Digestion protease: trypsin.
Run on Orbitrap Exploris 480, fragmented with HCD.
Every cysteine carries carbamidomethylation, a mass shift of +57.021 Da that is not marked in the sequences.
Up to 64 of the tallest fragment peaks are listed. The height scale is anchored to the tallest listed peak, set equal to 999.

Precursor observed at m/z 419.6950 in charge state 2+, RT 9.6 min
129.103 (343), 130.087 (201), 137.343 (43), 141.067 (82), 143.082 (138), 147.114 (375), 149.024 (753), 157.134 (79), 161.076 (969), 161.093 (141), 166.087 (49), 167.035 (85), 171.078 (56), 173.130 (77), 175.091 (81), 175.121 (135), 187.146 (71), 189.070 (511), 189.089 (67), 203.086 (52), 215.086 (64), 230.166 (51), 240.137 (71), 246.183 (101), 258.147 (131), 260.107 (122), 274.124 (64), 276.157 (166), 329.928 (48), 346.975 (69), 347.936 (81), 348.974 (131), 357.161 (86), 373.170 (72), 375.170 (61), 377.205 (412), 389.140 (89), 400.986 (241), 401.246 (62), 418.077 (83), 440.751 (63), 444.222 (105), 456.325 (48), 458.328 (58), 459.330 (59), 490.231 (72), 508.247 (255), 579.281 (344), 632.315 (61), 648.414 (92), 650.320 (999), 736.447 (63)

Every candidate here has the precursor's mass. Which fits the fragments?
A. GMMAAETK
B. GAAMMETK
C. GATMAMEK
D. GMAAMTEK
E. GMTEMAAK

Choice D (GMAAMTEK). For the b and y ions, the match counts are 4 for A, 3 for B, 2 for C, 8 for D and 3 for E.

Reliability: very high
Annotated peaks: {"147.114": "y1", "276.157": "y2", "377.205": "y3", "508.247": "y4", "579.281": "y5", "650.320": "y6", "189.070": "b2", "260.107": "b3", "129.103": "y1-18", "130.087": "y1-17", "258.147": "y2-18", "490.231": "y4-18", "632.315": "y6-18", "161.076": "a2", "143.082": "AA internal", "175.091": "MA-28 internal", "203.086": "MA internal", "274.124": "MAA internal", "375.170": "AAMT internal"}